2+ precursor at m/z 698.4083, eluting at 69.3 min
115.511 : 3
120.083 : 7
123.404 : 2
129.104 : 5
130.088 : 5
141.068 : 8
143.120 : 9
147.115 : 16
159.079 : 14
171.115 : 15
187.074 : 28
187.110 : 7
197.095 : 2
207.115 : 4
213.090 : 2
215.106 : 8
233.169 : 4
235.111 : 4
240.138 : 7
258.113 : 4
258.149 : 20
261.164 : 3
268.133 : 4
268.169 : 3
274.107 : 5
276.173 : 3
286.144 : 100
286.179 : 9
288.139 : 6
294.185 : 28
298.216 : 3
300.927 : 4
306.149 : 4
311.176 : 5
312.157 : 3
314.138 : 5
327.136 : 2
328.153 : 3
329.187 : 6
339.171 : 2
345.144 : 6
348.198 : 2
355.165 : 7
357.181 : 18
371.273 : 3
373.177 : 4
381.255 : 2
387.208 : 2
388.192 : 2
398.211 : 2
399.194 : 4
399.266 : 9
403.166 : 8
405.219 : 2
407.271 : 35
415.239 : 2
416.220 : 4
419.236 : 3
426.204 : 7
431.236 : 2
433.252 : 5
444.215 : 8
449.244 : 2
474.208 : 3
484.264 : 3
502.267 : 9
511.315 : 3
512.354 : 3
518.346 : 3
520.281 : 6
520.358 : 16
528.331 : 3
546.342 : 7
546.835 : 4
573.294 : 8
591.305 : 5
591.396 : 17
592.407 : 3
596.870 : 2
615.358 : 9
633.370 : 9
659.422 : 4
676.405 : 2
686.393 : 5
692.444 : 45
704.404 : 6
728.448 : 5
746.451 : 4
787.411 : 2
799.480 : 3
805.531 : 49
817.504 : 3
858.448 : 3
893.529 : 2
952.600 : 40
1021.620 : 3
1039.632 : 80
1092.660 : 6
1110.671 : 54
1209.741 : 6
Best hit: ADVASFLTAILFK (confidence 0.99)
Calculated mass: 1394.7810 Da; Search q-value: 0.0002; From protein: NAD(P)-dependent oxidoreductase (BTBSAS_160032, A0A1D2K1K0); Taxon: Brochothrix thermosphacta; Measured neutral mass: 1394.802 Da
Ion assignments: 147.115 = y1, 294.185 = y2, 407.271 = y3, 520.358 = y4, 591.396 = y5, 692.444 = y6, 805.531 = y7, 952.600 = y8, 1039.632 = y9, 1110.671 = y10, 1209.741 = y11, 187.074 = b2, 286.144 = b3, 357.181 = b4, 444.215 = b5, 129.104 = y1-H2O, 130.088 = y1-NH3, 276.173 = y2-H2O, 1021.620 = y9-H2O, 511.315 = y9-H2O 2+, 1092.660 = y10-H2O, 546.835 = y10-H2O 2+, 268.133 = b3-H2O, 339.171 = b4-H2O, 426.204 = b5-H2O, 787.411 = b8-H2O, 858.448 = b9-H2O, 159.079 = a2, 258.149 = a3, 329.187 = a4, 416.220 = a5, 143.120 = VA-CO internal, 171.115 = VA internal, 187.110 = DV-CO internal, 207.115 = SF-CO internal, 215.106 = DV internal, 233.169 = FL-CO internal, 235.111 = SF internal, 261.164 = FL internal, 268.169 = LTA-H2O internal, 286.179 = LTA internal, 288.139 = ASF-H2O internal, 298.216 = AIL internal, 306.149 = ASF internal, 348.198 = SFL internal, 373.177 = DVAS internal, 399.266 = LTAI internal, 405.219 = VASF internal, 419.236 = ASFL internal, 433.252 = FLTA internal, 449.244 = SFLT internal, 120.083 = F immonium

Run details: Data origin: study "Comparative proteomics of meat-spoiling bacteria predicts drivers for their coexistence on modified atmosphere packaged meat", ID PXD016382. The sample: material: bacterial cells; medium: meat simulation medium; time: exponential growth phase. Digestion enzyme: trypsin. The peptide ions were fragmented by HCD; the mass spectrometer was Q Exactive HF-X.